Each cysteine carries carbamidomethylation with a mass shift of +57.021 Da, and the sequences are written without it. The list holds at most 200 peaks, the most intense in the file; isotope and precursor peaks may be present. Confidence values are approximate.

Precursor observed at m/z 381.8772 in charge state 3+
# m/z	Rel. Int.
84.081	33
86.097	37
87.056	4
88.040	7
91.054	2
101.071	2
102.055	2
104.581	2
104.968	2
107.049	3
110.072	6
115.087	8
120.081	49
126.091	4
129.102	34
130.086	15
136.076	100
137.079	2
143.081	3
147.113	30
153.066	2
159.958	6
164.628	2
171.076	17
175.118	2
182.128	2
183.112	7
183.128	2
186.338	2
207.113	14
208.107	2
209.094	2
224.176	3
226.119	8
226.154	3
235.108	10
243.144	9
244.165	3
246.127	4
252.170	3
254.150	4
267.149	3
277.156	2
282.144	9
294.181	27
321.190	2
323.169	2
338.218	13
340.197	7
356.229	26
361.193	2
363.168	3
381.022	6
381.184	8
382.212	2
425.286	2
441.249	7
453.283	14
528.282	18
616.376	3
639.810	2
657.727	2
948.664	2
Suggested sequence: NKIPYSFFK [99%]
Molecular formula: C57H82N12O13
Monoisotopic mass: 1142.6124 Da
Precursor error: -2.3 ppm
Bonds covered: 7 of 8
From protein: Sulfhydryl oxidase 1 (QSOX1, O00391)
Residues the ladder does not order: N1-K2
What each peak is: 136.076: imm(Y), 120.081: imm(F), 86.097: imm(L/I), 129.102: y(1)-H2O, 84.081: imm(K-NH3), 147.113: y(1), 294.181: y(2), 356.229: b(3), 528.282: y(4), 130.086: y(1)-NH3, 453.283: b(4), 207.113: internal SF-CO, 338.218: b(3)-H2O, 235.108: internal SF, 243.144: b(2), 226.119: b(2)-NH3, 441.249: y(3), 87.056: a(1), 137.079: imm(Y) isotope, 425.286: a(4), 277.156: y(2)-NH3

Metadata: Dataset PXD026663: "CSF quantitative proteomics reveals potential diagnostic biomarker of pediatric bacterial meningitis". In terms of species, the sample is from Homo sapiens. Sample details: material: cerebrospinal fluid. The digestion used trypsin. Source instrument: Q Exactive. Fragment peaks have been charge-reduced to 1+ wherever their charge could be determined.